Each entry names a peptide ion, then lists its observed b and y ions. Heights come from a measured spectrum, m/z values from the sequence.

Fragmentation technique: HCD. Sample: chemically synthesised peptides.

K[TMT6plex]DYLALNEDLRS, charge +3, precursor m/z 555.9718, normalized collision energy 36
262.151   6 <y2> / 375.235   45 <y3> / 410.742   2 <b5 2+> / 473.292   64 <b2> / 490.262   8 <y4> /
619.305   12 <y5> / 636.355   100 <b3> / 733.348   42 <y6> / 749.440   24 <b4> / 820.477   22 <b5> /
846.432   26 <y7> / 917.469   27 <y8> / 933.561   2 <b6>

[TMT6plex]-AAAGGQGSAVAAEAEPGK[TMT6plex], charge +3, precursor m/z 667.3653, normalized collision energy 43
265.679   9 <y3 2+> / 301.207   4 <b1> / 376.276   23 <y1> / 433.297   22 <y2> / 443.282   19 <b3> /
500.303   23 <b4> / 530.350   100 <y3> / 557.324   21 <b5> / 659.393   10 <y4> / 685.383   16 <b6> /
730.430   9 <y5> / 742.405   9 <b7> / 829.437   16 <b8> / 859.472   4 <y6> / 900.474   31 <b9> /
930.509   3 <y7> / 999.542   7 <b10> / 1001.547   3 <y8> / 1070.579   3 <b11>

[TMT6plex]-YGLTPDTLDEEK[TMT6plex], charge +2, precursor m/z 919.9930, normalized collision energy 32
376.276   66 <y1> / 393.234   52 <b1> / 450.255   40 <b2> / 505.318   34 <y2> / 563.339   72 <b3> /
634.361   64 <y3> / 664.387   100 <b4> / 749.388   20 <y4> / 862.472   8 <y5> / 876.466   42 <b6> /
963.520   36 <y6> / 977.514   6 <b7> / 1078.547   4 <y7> / 1090.598   4 <b8> / 1175.599   56 <y8> /
1205.625   16 <b9> / 1276.647   14 <y9> / 1334.668   4 <b10> / 1446.753   10 <y11> / 1463.710   2 <b11>

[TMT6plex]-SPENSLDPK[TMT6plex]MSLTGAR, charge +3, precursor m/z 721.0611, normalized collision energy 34
175.119   4 <y1> / 317.202   9 <b1> / 543.298   3 <b3> / 595.350   100 <y9 2+> / 657.341   1 <b4> /
744.373   3 <b5> / 922.991   4 <y15 2+> / 972.484   22 <b7> / 994.032   1 <b15 2+>

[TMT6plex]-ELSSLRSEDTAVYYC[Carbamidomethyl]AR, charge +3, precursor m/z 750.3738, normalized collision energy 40
175.119   100 <y1> / 246.156   23 <y2> / 359.213   55 <b1> / 406.187   27 <y3> / 458.277   19 <b6 2+> /
472.297   33 <b2> / 559.329   43 <b3> / 566.314   19 <b8 2+> / 569.250   35 <y4> / 623.827   91 <b9 2+> /
646.361   69 <b4> / 674.351   36 <b10 2+> / 709.870   79 <b11 2+> / 732.313   52 <y5> / 759.404   65 <b12 2+> /
831.382   27 <y6> / 840.936   30 <b13 2+> / 889.412   7 <y15 2+> / 902.419   21 <y7> / 922.467   7 <b14 2+> /
945.954   10 <y16 2+> / 1003.467   66 <y8> / 1118.494   17 <y9> / 1247.536   9 <y10> / 1334.568   14 <y11>

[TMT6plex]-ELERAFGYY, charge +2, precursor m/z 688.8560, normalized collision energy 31
182.081   36 <y1> / 345.145   27 <y2> / 359.213   34 <b1> / 379.224   30 <b4 2+> / 414.742   11 <b5 2+> /
472.297   17 <b2> / 488.277   10 <b6 2+> / 516.787   29 <b7 2+> / 598.319   100 <b8 2+> / 601.339   31 <b3> /
757.441   10 <b4> / 776.373   29 <y6> / 905.415   18 <y7> / 1018.499   52 <y8> / 1032.568   12 <b7>

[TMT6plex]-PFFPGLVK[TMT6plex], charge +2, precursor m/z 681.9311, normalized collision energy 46
327.223   9 <b1> / 376.276   86 <y1> / 474.291   100 <b2> / 475.344   25 <y2> / 588.428   10 <y3> /
621.360   38 <b3> / 645.450   15 <y4> / 742.502   62 <y5> / 775.434   11 <b5> / 888.518   6 <b6> /
889.571   9 <y6>

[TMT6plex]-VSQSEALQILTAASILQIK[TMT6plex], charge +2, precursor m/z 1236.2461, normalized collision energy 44
329.239   46 <b1> / 376.276   59 <y1> / 416.271   24 <b2> / 489.360   33 <y2> / 544.329   32 <b3> /
617.418   18 <y3> / 631.361   28 <b4> / 730.502   21 <y4> / 760.404   88 <b5> / 831.441   100 <b6> /
843.586   5 <y5> / 930.619   9 <y6> / 944.525   57 <b7> / 1001.656   6 <y7> / 1072.584   79 <b8> /
1185.668   19 <b9> / 1298.752   10 <b10>

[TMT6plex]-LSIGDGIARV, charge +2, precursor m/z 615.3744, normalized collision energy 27
118.086   1 <y1> / 274.187   2 <y2> / 343.254   23 <b1> / 345.224   2 <y3> / 430.286   7 <b2> /
515.330   100 <y5> / 543.370   8 <b3> / 556.835   43 <b9 2+> / 600.392   3 <b4> / 687.378   6 <y7> /
715.419   66 <b5> / 772.440   6 <b6> / 800.462   3 <y8> / 885.524   7 <b7> / 887.495   12 <y9> /
956.561   4 <b8>

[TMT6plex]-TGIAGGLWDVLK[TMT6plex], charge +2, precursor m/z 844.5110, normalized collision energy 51
331.218   45 <b1> / 376.276   37 <y1> / 388.239   100 <b2> / 489.360   15 <y2> / 501.323   47 <b3> /
572.361   24 <b4> / 588.428   8 <y3> / 629.382   26 <b5> / 686.403   38 <b6> / 703.455   2 <y4> /
799.488   7 <b7> / 985.567   1 <b8> / 1100.594   6 <b9>

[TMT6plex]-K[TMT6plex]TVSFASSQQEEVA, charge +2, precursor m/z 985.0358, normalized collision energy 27
189.123   1 <y2> / 575.267   2 <y5> / 587.428   3 <b1> / 590.361   2 <b7 2+> / 633.877   2 <b8 2+> /
688.476   1 <b2> / 697.906   9 <b9 2+> / 761.935   23 <b10 2+> / 787.544   3 <b3> / 826.456   40 <b11 2+> /
874.576   2 <b4> / 890.978   100 <b12 2+> / 940.512   57 <b13 2+> / 1021.645   3 <b5> / 1092.682   5 <b6> /
1179.714   3 <b7> / 1266.746   2 <b8> / 1394.804   3 <b9> / 1522.863   1 <b10>

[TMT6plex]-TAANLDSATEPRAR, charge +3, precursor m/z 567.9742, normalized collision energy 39
175.119   18 <y1> / 246.156   5 <y2> / 250.159   86 <y4 2+> / 314.680   2 <y5 2+> / 331.218   9 <b1> /
365.204   7 <y6 2+> / 400.722   5 <y7 2+> / 402.257   18 <y3> / 444.238   100 <y8 2+> / 473.292   25 <b3> /
499.310   20 <y4> / 501.752   4 <y9 2+> / 558.294   4 <y10 2+> / 587.335   55 <b4> / 615.315   2 <y11 2+> /
628.353   2 <y5> / 650.833   4 <y12 2+> / 686.352   5 <y13 2+> / 700.419   5 <b5> / 728.883   4 <b12 2+> /
729.400   7 <y6> / 764.402   4 <b13 2+> / 800.437   2 <y7> / 815.446   23 <b6> / 887.469   5 <y8> /
902.478   4 <b7> / 973.515   2 <b8> / 1002.496   2 <y9> / 1203.605   2 <b10>